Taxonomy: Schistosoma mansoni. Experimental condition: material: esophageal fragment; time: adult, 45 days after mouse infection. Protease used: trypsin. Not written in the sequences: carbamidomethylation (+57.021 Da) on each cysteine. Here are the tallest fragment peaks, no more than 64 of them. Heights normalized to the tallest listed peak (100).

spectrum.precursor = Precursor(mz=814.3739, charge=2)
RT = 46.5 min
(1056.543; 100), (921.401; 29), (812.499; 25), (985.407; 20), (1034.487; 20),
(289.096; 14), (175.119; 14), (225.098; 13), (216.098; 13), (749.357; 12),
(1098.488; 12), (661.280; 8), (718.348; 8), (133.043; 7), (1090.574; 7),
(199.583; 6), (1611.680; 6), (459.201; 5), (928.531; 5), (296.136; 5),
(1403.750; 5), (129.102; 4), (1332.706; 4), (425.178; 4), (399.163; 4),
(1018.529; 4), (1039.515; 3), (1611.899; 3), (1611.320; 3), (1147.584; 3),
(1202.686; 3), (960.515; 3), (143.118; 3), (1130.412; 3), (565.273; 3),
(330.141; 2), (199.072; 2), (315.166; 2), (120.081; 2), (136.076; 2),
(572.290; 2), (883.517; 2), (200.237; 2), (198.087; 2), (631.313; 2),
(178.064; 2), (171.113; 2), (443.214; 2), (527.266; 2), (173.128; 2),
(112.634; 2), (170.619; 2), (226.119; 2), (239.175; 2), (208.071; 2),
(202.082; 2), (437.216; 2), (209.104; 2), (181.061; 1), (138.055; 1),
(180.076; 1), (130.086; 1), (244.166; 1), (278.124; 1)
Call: SQNSLLGDM[Oxidation]TGAFDR
Match confidence: confident
Modified residues: oxidation on M9; Elemental formula: C66H106N20O26S; Protein match: Golgi snare bet1-related (A0A3Q0KLS4); Observed mass: 1626.733 Da; Stretches of unproven order: S1-Q2, S4-L5, G7-T10, G11-A12, F13-D14
Fragment annotation:
(1056.543; 100) <?>, (921.401; 29) <y9-CH4SO>, (812.499; 25) <?>, (985.407; 20) <y9>, (1034.487; 20) <y10-CH4SO>,
(289.096; 14) <?>, (175.119; 14) <y1>, (225.098; 13) <?>, (216.098; 13) <b2>, (749.357; 12) <y7-CH4SO>,
(1098.488; 12) <y10>, (661.280; 8) <?>, (718.348; 8) <?>, (133.043; 7) <?>, (1090.574; 7) <?>,
(199.583; 6) <?>, (1611.680; 6) <?>, (459.201; 5) <?>, (928.531; 5) <?>, (296.136; 5) <?>,
(1403.750; 5) <?>, (129.102; 4) <?>, (1332.706; 4) <?>, (425.178; 4) <?>, (399.163; 4) <b4-H2O>,
(1018.529; 4) <?>, (1039.515; 3) <?>, (1611.899; 3) <?>, (1611.320; 3) <?>, (1147.584; 3) <?>,
(1202.686; 3) <?>, (960.515; 3) <?>, (143.118; 3) <?>, (1130.412; 3) <?>, (565.273; 3) <y5>,
(330.141; 2) <b3>, (199.072; 2) <b2-NH3>, (315.166; 2) <?>, (120.081; 2) <imm F>, (136.076; 2) <?>,
(572.290; 2) <?>, (883.517; 2) <?>, (200.237; 2) <?>, (198.087; 2) <b2-H2O>, (631.313; 2) <?>,
(178.064; 2) <?>, (171.113; 2) <?>, (443.214; 2) <?>, (527.266; 2) <?>, (173.128; 2) <?>,
(112.634; 2) <?>, (170.619; 2) <?>, (226.119; 2) <?>, (239.175; 2) <?>, (208.071; 2) <?>,
(202.082; 2) <?>, (437.216; 2) <y3>, (209.104; 2) <?>, (181.061; 1) <?>, (138.055; 1) <?>,
(180.076; 1) <?>, (130.086; 1) <?>, (244.166; 1) <?>, (278.124; 1) <?>